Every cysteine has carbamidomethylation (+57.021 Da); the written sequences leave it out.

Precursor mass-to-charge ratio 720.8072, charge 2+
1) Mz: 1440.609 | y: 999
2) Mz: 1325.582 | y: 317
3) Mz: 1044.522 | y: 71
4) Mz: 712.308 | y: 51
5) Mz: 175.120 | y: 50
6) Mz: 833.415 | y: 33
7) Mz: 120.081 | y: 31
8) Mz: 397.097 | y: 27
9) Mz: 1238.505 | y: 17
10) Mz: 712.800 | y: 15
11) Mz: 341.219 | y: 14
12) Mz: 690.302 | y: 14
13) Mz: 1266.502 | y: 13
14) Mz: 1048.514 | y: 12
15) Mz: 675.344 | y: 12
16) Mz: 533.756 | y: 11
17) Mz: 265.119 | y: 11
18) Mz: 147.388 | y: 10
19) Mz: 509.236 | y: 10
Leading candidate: DSGDYEMILGYR with a sodium ion in place of a proton (+21.982 Da); the site is not settled
Conf.: low, 40%
Ion assignments: y1 175.120, b4 397.097, y8 1044.522, a11 1238.505, b11 1266.502, y11 1325.582, precursor 1440.609

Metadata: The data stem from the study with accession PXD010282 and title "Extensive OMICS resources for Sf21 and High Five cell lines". The study's record names Spodoptera frugiperda and Trichoplusia ni. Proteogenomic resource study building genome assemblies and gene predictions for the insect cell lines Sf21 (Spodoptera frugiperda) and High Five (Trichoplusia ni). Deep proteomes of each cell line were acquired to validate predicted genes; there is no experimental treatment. Sample details: strain: High Five; material: cells; extract: tryptic peptides, high pH reversed-phase prefractionated; method: MaxQuant Andromeda peak list, HCD FTMS. The digest was prepared with trypsin. Fragments with a clear isotope pattern were recalculated as singly charged ions.